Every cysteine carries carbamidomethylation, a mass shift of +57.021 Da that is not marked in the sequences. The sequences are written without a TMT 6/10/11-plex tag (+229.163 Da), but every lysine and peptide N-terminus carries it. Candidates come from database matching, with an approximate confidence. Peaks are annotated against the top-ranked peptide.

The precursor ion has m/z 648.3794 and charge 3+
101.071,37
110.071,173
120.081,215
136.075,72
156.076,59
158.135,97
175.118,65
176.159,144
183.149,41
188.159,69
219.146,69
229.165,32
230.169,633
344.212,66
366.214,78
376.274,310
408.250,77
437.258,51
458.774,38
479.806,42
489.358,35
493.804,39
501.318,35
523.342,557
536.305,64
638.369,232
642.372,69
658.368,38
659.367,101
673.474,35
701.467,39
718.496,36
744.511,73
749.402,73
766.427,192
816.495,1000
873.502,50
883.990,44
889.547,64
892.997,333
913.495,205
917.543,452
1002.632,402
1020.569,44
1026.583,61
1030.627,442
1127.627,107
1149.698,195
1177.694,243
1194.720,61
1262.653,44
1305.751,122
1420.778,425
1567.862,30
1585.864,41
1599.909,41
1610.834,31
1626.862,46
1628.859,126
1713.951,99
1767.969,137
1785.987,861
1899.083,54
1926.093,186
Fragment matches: 376.274 y1, 523.342 y2, 638.369 y3, 766.427 y4, 913.495 y5, 1026.583 y6, 1127.627 y7, 1599.909 y9, 344.212 b1, 701.467 b2, 816.495 b3, 917.543 b4, 1030.627 b5, 1177.694 b6, 1305.751 b7, 1420.778 b8, 749.402 y4-17, 673.474 a2, 889.547 a4, 1002.632 a5, 1149.698 a6, 642.372 prec-18^3, 101.071 imm(Q), 120.081 imm(F), 230.169 cleaved tag
Candidates, best first:
#1 NKDTLFQDFK: 0.99
Precursor mass error: +1.6 ppm
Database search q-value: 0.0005
From protein: Uncharacterized protein (NEMVEDRAFT_v1g91061, A7RRW9)
Residues: 526-535

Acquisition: Derived from Nematostella vectensis. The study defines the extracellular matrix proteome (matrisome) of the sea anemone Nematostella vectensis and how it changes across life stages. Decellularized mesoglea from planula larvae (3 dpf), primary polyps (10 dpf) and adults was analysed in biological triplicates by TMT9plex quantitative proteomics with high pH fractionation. Experimental condition: material: decellularized mesoglea (extracellular matrix). Cleaved with trypsin. MS instrument: Q Exactive.